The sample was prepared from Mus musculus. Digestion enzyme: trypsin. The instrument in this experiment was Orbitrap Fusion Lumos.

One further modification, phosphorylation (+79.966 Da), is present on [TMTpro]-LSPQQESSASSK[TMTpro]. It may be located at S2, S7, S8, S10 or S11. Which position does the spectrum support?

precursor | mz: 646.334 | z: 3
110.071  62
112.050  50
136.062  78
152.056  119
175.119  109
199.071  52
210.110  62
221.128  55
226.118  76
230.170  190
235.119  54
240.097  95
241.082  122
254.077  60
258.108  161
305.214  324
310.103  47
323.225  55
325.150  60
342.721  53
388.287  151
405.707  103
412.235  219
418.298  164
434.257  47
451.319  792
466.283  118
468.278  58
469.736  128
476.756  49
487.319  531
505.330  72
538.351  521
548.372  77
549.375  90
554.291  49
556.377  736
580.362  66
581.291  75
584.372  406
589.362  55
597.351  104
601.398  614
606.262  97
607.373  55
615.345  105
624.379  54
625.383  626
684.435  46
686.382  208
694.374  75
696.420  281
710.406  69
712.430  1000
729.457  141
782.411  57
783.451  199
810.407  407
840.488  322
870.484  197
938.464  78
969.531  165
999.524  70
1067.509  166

S2 is the modified position, so the peptide reads [TMTpro]-LS[Phospho]PQQESSASSK[TMTpro]. A modification at S2 accounts for b4 at 810.407, y6 at 870.484 and b6 at 1067.509, whereas one at S7 does not. Fits S2, not S8: y5 at 783.451, b4 at 810.407 and y6 at 870.484. Placement on S2 fits y3 at 625.383, y4 at 696.420 and b4 at 810.407; placement on S10 does not.

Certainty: 99%
Annotated peaks:
* 451.319 = y1
* 538.351 = y2
* 625.383 = y3
* 696.420 = y4
* 783.451 = y5
* 870.484 = y6
* 999.524 = y7
* 418.298 = b1
* 810.407 = b4
* 938.464 = b5
* 1067.509 = b6
* 607.373 = y3-18
* 487.319 = b2-98
* 584.372 = b3-98
* 712.430 = b4-98
* 840.488 = b5-98
* 969.531 = b6-98
* 782.411 = a4
* 226.118 = int PQ
* 240.097 = int QE-18
* 258.108 = int QE
* 305.214 = cleaved tag